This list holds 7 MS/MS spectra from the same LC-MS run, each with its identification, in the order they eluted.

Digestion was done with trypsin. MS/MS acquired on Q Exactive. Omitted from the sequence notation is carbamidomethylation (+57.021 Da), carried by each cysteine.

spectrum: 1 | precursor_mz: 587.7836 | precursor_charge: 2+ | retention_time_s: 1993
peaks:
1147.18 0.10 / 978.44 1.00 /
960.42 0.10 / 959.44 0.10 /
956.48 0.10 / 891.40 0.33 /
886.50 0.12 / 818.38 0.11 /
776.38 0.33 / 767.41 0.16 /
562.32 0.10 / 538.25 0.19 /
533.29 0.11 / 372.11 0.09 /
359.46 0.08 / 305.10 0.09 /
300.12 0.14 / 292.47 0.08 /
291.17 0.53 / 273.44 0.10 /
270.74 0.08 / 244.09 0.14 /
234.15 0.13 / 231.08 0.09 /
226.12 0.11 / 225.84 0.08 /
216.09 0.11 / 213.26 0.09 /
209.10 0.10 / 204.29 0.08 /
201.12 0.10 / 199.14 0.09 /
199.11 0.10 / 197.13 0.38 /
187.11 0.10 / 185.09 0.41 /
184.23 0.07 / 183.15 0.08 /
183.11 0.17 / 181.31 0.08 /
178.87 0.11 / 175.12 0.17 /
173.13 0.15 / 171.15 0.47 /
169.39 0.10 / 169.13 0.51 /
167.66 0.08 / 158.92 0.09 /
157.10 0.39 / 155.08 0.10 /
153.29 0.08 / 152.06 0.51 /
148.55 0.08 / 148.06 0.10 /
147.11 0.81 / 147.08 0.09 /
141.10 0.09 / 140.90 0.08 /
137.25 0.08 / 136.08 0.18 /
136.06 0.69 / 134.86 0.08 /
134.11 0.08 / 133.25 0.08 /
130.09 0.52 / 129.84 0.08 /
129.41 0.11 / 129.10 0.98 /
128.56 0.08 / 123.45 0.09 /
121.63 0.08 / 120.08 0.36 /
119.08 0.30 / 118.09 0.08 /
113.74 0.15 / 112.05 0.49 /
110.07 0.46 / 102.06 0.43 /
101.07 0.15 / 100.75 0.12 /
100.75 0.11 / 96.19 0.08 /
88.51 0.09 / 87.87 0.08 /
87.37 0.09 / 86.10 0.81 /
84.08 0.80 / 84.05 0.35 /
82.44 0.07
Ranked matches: {"VPSDNELEGSK": "very strong, 99%"}
Formula: C48H79N13O21
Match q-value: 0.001
Order not fixed by the main ion series: N5-E6, L7-E8
Peak labels: 84.05 imm(E-H2O), 84.08 imm(K-NH3), 86.10 imm(L/I), 102.06 imm(E), 129.10 y_1-H2O, 130.09 y_1-NH3, 147.11 y_1, 169.13 a_2, 197.13 b_2, 234.15 y_2, 291.17 y_3, 300.12 int. PSD, 533.29 y_5, 538.25 y_10++, 776.38 y_7, 891.40 y_8, 960.42 y_9-H2O, 978.44 y_9

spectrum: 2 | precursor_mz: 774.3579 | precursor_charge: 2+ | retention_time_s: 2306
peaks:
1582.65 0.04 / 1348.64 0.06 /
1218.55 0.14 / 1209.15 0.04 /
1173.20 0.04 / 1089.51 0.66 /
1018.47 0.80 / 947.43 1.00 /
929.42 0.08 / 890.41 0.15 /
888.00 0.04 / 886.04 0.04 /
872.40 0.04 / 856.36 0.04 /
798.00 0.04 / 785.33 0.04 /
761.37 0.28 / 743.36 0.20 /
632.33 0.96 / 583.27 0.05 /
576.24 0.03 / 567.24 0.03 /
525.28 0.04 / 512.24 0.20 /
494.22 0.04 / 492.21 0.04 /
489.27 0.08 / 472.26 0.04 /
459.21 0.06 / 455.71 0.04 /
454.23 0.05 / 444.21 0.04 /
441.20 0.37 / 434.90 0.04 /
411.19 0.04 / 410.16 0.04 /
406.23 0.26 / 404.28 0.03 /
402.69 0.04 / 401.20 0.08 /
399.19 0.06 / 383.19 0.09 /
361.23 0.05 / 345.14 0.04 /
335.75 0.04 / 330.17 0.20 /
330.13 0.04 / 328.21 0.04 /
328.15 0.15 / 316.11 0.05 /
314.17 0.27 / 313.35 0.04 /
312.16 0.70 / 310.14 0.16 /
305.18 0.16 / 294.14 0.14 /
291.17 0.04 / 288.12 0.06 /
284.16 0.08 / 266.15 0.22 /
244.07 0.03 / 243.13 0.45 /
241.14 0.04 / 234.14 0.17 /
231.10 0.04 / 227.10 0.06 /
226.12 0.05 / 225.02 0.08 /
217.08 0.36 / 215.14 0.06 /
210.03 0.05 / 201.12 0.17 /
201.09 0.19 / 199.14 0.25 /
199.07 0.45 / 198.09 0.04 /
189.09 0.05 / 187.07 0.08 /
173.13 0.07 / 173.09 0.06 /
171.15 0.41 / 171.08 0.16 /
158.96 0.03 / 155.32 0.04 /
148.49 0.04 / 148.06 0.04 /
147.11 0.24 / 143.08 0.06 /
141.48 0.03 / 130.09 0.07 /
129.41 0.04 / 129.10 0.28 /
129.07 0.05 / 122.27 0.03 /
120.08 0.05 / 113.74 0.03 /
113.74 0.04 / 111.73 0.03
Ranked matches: {"ESLEAAGEEPETASK": "very strong, 99%"}
Formula: C63H102N16O29
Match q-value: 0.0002
Order not fixed by the main ion series: E1-S2, P10-E11
Peak labels: 129.07 int. AG, 129.10 y_1-H2O, 130.09 y_1-NH3, 143.08 int. AA, 147.11 y_1, 173.09 int. TA, 173.13 int. SL-CO, 187.07 int. GE, 189.09 a_2, 199.07 b_2-H2O, 201.09 int. EA, 201.12 int. SL, 215.14 int. LE-CO, 217.08 b_2, 227.10 int. EP, 231.10 int. ET, 234.14 y_2, 243.13 int. LE, 305.18 y_3, 310.14 int. PET-H2O, 312.16 b_3-H2O, 314.17 int. LEA, 316.11 int. GEE, 328.15 int. PET, 330.17 b_3, 399.19 int. PETA, 401.20 int. SLEA, 406.23 y_4, 441.20 b_4-H2O, 459.21 b_4, 512.24 b_5-H2O, 583.27 b_6-H2O, 632.33 y_6, 743.36 y_7-H2O, 761.37 y_7, 872.40 y_8-H2O, 890.41 y_8, 929.42 y_9-H2O, 947.43 y_9, 1018.47 y_10, 1089.51 y_11, 1218.55 y_12

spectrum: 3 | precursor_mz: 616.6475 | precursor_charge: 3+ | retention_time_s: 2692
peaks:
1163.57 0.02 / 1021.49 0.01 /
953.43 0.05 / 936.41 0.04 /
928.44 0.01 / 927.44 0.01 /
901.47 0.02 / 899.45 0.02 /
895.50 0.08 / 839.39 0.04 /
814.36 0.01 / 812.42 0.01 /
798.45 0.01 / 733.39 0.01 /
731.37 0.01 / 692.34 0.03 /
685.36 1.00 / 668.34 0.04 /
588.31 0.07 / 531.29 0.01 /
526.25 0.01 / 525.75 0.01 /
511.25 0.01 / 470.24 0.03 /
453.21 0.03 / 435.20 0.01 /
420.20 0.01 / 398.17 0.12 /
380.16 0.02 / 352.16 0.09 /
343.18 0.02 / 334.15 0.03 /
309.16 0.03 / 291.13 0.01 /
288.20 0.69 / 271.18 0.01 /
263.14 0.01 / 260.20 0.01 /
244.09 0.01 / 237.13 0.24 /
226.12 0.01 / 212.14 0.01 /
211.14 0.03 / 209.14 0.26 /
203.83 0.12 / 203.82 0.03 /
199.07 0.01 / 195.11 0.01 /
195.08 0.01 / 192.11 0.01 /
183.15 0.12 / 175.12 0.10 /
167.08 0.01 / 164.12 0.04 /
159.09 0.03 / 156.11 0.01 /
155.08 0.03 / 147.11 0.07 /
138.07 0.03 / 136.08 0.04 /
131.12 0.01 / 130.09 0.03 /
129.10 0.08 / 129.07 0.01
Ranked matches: {"HVDTKEENPLPGAGDIR": "very strong, 99%"}
Formula: C78H126N24O28
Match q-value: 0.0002
Order not fixed by the main ion series: H1-V2, K5-E7, A13-D15
Peak labels: 129.07 int. GA, 155.08 int. PG, 175.12 y_1, 183.15 int. PL-CO, 209.14 a_2, 211.14 int. PL, 226.12 int. PGA, 237.13 b_2, 244.09 int. EN, 271.18 y_2-NH3, 288.20 y_2, 334.15 b_3-H2O, 343.18 y_7++, 352.16 b_3, 398.17 int. PGAGD, 420.20 b_7++, 435.20 b_4-H2O, 453.21 b_4, 511.25 int. PGAGDI, 525.75 b_9++, 526.25 b_9++ isotope, 531.29 y_5, 588.31 y_6, 668.34 y_7-NH3, 685.36 y_7, 692.34 b_6-H2O, 798.45 y_8, 839.39 b_7, 895.50 y_9, 936.41 b_8-NH3, 953.43 b_8, 1163.57 b_10

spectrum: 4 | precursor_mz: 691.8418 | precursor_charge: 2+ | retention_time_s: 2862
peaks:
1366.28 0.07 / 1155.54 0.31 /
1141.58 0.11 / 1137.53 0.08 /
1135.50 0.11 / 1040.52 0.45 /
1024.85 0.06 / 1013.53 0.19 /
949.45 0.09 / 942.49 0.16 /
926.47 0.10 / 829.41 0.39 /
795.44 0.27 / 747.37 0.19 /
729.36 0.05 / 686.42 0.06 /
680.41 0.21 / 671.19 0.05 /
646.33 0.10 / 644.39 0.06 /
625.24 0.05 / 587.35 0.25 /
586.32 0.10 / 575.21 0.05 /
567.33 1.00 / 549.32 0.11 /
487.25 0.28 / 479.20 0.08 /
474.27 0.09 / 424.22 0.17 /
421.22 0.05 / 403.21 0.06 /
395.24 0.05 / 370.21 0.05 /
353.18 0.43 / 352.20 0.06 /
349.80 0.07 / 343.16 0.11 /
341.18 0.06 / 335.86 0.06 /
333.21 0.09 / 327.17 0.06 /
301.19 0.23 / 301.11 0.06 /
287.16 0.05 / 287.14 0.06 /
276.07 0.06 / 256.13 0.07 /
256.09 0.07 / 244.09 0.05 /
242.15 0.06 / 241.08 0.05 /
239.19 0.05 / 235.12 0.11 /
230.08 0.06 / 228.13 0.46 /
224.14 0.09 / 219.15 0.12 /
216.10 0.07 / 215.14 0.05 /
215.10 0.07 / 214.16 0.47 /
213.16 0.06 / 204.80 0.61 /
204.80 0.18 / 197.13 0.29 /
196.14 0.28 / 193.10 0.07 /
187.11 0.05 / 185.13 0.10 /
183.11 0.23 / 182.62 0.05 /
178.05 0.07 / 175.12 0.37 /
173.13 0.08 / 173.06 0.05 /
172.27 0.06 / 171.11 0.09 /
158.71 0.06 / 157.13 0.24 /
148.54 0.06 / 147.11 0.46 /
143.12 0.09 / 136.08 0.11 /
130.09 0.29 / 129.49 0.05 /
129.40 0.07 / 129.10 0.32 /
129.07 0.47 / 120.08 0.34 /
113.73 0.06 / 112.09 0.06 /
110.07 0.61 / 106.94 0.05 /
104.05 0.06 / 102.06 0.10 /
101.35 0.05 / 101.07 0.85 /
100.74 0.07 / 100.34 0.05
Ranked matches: {"GAVDGGMDIPHSVK": "very strong, 99%"}
Formula: C58H95N17O20S
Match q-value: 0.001
Order not fixed by the main ion series: G1-A2, P10-H11, S12-V13
Peak labels: 101.07 a_2, 104.05 imm(M), 110.07 imm(H), 129.07 b_2, 129.10 y_1-H2O, 130.09 y_1-NH3, 147.11 y_1, 228.13 b_3, 230.08 int. DGG, 333.21 y_3, 343.16 b_4, 421.22 int. PHSV, 549.32 y_5-H2O, 567.33 y_5, 680.41 y_6, 795.44 y_7, 926.47 y_8, 1040.52 y_10, 1155.54 y_11

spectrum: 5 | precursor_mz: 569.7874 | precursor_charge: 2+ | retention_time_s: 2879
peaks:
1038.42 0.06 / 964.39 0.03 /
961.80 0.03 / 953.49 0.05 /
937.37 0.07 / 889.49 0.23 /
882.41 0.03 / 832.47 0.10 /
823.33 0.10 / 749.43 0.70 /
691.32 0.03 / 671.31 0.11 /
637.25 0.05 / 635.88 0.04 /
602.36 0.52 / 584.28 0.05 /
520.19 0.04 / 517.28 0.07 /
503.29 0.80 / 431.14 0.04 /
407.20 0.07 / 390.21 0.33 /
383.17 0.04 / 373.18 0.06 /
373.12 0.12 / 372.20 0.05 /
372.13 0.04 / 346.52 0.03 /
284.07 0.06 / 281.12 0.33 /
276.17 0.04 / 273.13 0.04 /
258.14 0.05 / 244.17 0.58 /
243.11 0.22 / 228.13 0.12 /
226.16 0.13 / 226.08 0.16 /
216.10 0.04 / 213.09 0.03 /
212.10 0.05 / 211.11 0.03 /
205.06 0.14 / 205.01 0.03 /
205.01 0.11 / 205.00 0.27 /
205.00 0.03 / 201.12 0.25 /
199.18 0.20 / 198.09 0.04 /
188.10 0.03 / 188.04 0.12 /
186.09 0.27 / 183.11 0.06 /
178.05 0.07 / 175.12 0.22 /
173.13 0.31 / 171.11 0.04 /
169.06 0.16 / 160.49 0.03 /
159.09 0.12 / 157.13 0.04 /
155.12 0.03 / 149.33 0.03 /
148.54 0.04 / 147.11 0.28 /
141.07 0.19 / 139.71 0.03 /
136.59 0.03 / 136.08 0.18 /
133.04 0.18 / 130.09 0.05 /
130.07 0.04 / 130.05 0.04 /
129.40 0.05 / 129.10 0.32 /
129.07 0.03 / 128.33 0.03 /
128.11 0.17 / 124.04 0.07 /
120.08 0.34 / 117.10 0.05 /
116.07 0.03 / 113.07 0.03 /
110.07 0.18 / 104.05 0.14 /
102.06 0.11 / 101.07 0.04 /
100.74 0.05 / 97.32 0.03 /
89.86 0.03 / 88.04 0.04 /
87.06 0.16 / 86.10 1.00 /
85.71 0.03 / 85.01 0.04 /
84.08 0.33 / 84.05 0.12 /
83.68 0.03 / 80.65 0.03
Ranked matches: {"ANGM(+15.99)FVINTR": "very strong, 99%"}
Formula: C48H79N15O15S
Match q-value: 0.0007
Order not fixed by the main ion series: A1-N2
Peak labels: 86.10 imm(L/I), 87.06 imm(N), 104.05 imm(M), 120.08 imm(F), 169.06 b_2-NH3, 175.12 y_1, 186.09 b_2, 188.10 int. NT-CO, 198.09 int. NT-H2O, 205.06 int. GM(+15.99), 216.10 int. NT, 226.08 b_3-NH3, 228.13 int. IN, 243.11 b_3, 276.17 y_2, 372.13 b_4-H2O, 372.20 y_3-H2O, 373.12 b_4-NH3, 373.18 y_3-NH3, 390.21 y_3, 503.29 y_4, 520.19 b_5-NH3, 602.36 y_5, 749.43 y_6, 832.47 y_7-CH4SO, 889.49 y_8-CH4SO, 953.49 y_8

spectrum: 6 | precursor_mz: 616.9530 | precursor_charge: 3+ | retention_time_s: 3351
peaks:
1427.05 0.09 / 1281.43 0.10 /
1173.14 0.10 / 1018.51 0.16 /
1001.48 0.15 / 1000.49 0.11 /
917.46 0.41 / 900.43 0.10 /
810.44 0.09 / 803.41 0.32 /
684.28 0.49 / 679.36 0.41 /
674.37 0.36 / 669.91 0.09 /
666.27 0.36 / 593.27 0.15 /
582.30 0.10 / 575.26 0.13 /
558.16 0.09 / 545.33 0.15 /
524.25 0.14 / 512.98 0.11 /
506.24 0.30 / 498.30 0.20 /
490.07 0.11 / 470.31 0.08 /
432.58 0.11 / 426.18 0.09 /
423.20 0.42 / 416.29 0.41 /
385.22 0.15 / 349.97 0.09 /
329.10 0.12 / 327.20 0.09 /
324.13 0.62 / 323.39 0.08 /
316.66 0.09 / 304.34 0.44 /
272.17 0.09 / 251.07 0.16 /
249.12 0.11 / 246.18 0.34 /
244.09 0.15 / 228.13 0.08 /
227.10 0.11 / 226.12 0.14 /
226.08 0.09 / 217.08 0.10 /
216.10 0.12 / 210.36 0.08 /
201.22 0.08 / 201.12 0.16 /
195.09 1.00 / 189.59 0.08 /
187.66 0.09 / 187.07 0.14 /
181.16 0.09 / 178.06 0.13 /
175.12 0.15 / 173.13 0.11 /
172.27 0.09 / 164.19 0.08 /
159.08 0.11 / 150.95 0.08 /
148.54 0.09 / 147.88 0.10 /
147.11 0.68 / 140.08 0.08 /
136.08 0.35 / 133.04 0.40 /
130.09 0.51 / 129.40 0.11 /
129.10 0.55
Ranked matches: {"GHEVTCFTNEEEGLVK": "very strong, 99%"}
Formula: C78H121N21O29S
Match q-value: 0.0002
Order not fixed by the main ion series: G1-H2, G13-L14
Peak labels: 129.10 y_1-H2O, 130.09 y_1-NH3, 133.04 imm(C(cam)), 147.11 y_1, 159.08 int. EG-CO, 173.13 int. VT-CO, 187.07 int. EG, 195.09 b_2, 201.12 int. VT, 216.10 int. TN, 226.08 int. NE-H2O, 244.09 int. NE, 246.18 y_2, 249.12 int. FT, 324.13 b_3, 416.29 y_4, 423.20 b_4, 506.24 b_5-H2O, 524.25 b_5, 545.33 y_5, 666.27 b_6-H2O, 674.37 y_6, 684.28 b_6, 803.41 y_7, 900.43 y_8-NH3, 917.46 y_8, 1000.49 y_9-H2O, 1001.48 y_9-NH3, 1018.51 y_9

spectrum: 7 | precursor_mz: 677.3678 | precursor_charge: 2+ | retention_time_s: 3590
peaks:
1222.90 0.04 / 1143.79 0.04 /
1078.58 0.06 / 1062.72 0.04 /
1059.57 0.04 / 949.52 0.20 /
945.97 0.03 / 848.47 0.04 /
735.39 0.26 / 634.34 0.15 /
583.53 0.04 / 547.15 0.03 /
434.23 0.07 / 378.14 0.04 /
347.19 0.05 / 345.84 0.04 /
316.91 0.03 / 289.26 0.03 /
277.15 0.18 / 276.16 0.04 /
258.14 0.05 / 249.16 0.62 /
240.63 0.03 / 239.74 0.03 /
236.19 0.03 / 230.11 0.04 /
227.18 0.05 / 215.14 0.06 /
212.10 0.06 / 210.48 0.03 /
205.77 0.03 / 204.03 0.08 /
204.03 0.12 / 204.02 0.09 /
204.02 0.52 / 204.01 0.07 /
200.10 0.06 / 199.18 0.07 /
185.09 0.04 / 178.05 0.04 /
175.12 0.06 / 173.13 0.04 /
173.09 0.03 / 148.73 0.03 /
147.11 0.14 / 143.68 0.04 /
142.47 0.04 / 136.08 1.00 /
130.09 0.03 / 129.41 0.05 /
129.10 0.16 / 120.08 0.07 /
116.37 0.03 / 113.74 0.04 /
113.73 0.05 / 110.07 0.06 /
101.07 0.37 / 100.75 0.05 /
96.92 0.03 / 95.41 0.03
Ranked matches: {"YLQTLTSISAEK": "very strong, 99%"}
Formula: C60H100N14O21
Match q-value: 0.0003
Order not fixed by the main ion series: Y1-L2, S7-I8
Peak labels: 101.07 imm(Q), 129.10 y_1-H2O, 130.09 y_1-NH3, 136.08 imm(Y), 147.11 y_1, 212.10 int. QT-H2O, 215.14 int. TL, 230.11 int. QT, 249.16 a_2, 258.14 y_2-H2O, 276.16 y_2, 277.15 b_2, 347.19 y_3, 434.23 y_4, 634.34 y_6, 735.39 y_7, 848.47 y_8, 949.52 y_9, 1059.57 y_10-H2O, 1078.58 b_10